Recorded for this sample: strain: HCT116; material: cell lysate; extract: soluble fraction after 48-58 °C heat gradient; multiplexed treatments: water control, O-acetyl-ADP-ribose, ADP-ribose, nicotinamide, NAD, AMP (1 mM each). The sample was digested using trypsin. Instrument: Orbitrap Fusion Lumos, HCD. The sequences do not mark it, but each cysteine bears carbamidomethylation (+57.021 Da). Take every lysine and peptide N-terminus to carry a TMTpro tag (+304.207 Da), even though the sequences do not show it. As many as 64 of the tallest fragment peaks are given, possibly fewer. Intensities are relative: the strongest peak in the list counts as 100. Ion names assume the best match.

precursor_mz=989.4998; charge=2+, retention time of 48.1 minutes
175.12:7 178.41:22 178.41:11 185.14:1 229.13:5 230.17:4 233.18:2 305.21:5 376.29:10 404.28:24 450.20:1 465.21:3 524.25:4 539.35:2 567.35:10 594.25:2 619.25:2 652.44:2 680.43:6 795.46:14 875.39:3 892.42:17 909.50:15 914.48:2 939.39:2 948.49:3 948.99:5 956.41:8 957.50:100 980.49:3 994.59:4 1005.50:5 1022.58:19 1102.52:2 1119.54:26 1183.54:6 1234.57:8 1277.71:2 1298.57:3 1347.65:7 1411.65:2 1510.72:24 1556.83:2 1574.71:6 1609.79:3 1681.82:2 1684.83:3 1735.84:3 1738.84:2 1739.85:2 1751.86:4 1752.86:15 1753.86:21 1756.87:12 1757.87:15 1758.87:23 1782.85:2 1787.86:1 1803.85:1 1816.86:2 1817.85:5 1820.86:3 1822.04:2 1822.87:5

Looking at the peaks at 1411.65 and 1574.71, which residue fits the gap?
Here the gap is 163.06, a match for tyrosine (Y) with its residue mass of 163.06.

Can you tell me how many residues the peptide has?
The peptide is 14 residues long.

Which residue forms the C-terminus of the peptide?
Arginine [R].

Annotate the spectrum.
| m/z | ion |
|---|---|
| 175.12 | y_1 +R |
| 956.41 | y_8 |
| 1183.54 | y_10 +NL |
| 1298.57 | y_11 +D |
| 1411.65 | y_12 +L |
| 1574.71 | y_13 +Y |
| 404.28 | b_1 +V |
| 567.35 | b_2 +Y |
| 680.43 | b_3 +L |
| 795.46 | b_4 +D |
| 909.50 | b_5 +N |
| 1022.58 | b_6 +L |
| 1277.71 | b_9 +PSA |
| 450.20 | y_3-NH3 |
| 892.42 | y_8-CH4SO |
| 939.39 | y_8-NH3 |
| 1005.50 | y_9-CH4SO |
| 1119.54 | y_10-CH4SO |
| 1234.57 | y_11-CH4SO |
| 1347.65 | y_12-CH4SO |
| 1510.72 | y_13-CH4SO |
| 376.29 | a_1 |
| 539.35 | a_2 |
| 652.44 | a_3 |
| 994.59 | a_6 |
| 957.50 | p-CH4SO++ |
| 980.49 | p-H2O++ |
| 305.21 | cleaved tag |

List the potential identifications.
VYLDNLPSASM[Oxidation]YER (confidence 99%)